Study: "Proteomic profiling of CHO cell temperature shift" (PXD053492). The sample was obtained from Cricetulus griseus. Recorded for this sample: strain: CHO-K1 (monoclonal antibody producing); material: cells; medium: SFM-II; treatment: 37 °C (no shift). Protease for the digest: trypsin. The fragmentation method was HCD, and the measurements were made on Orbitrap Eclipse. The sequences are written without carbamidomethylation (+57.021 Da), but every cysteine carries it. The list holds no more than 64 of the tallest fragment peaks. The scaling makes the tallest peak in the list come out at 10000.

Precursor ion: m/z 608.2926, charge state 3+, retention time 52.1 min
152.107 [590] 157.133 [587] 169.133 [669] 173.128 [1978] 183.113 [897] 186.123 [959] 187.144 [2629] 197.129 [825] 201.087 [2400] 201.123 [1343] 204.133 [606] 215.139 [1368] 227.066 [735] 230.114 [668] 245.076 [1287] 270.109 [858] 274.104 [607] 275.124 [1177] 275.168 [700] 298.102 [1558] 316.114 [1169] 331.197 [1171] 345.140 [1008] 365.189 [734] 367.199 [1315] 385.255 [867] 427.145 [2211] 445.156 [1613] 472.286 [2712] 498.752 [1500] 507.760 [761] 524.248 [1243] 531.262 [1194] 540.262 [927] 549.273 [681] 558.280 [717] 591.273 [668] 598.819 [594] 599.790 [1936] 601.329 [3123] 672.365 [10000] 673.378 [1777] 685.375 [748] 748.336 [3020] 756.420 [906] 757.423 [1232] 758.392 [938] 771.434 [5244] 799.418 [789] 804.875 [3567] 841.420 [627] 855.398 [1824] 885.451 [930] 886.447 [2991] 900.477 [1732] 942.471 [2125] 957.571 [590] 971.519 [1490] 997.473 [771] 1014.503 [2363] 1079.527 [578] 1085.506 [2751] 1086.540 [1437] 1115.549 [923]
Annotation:
- y2, 204.13
- y3, 275.17
- y11, 1085.51
- y15++, 748.34
- y16++, 804.88
- y17++, 855.40
- b2, 215.14
- y2-H2O, 186.12
- b2-H2O, 197.13
- a2, 187.14
- SEG internal, 274.10
Matches:
#1 LTLSEGHPETPVDGDAGK, 0.90
Modifications: none | Mass error: -10.1 ppm | Matched intensity: 19% | Bond coverage: 6 of 17 | Order not shown by the fragments: S4-H7, P8-D15, G17-K18